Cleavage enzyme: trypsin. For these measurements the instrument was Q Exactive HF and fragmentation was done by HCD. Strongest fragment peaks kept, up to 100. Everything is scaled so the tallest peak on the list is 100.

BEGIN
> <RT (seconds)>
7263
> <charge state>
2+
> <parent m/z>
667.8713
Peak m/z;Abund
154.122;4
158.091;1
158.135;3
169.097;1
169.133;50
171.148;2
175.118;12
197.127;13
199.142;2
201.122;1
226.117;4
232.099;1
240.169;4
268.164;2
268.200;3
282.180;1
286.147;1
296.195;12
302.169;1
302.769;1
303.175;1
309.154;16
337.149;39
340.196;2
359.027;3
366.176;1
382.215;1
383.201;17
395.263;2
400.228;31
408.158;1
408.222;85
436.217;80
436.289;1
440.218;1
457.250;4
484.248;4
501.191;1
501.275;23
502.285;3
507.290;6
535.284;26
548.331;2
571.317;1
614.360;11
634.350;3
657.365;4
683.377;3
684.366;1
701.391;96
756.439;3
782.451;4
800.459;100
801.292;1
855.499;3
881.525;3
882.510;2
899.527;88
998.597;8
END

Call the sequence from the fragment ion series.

Precursor at m/z 667.8713 and 2+, hence neutral mass 1333.728 Da.

Series: y; read from: C-terminus; start: water plus a proton (19.018):
y1 175.118: +156.100 = R
y2 303.175: +128.057 = Q
y3 400.228: +97.053 = P
y4 501.275: +101.047 = T
y5 614.360: +113.085 = L/I
y6 701.391: +87.031 = S
y7 800.459: +99.068 = V
y8 899.527: +99.068 = V
y9 998.597: +99.070 = V
From the final y ion to the whole peptide (MH+): 336.14 = unidentified residues

From a start of one proton (1.007), the b ions read from the N-terminal end:
b? 337.149: +336.142 = unidentified residues
b? 436.217: +99.068 = V
b? 535.284: +99.067 = V
b? 634.350: +99.066 = V

The steps fix [gap 336.142]VVVSLTPQR, where a mass stands for residues that they leave open. L is written for L/I.

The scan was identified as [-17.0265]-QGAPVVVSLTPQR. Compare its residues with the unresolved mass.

[-17.0265]-QGAP accounts for the 336.142 gap (calc. 336.143).
The whole peptide comes to 1333.735 Da, against 1333.728 measured.

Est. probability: 99%
Fragment ions: 800.459 y7, 701.391 y6, 899.527 y8, 408.222 a5, 436.217 b5, 169.133 int. PV-CO, 337.149 b4, 400.228 y3, 535.284 b6, 501.275 y4, 383.201 y3-NH3, 309.154 a4, 197.127 int. PV, 175.118 y1, 296.195 int. PVV, 614.360 y5, 998.597 y9, 507.290 a6, 226.117 int. PQ, 782.451 y7-H2O, 484.248 y4-NH3, 881.525 y8-H2O, 634.350 b7, 683.377 y6-H2O, 171.148 int. VV-CO, 395.263 int. PVVV, 548.331 y10++, 268.164 int. APV, 199.142 int. VV, 684.366 y6-NH3, 158.091 y1-NH3, 382.215 y3-H2O, 286.147 y2-NH3, 169.097 int. AP, 201.122 int. SL, 303.175 y2, 302.169 int. SLT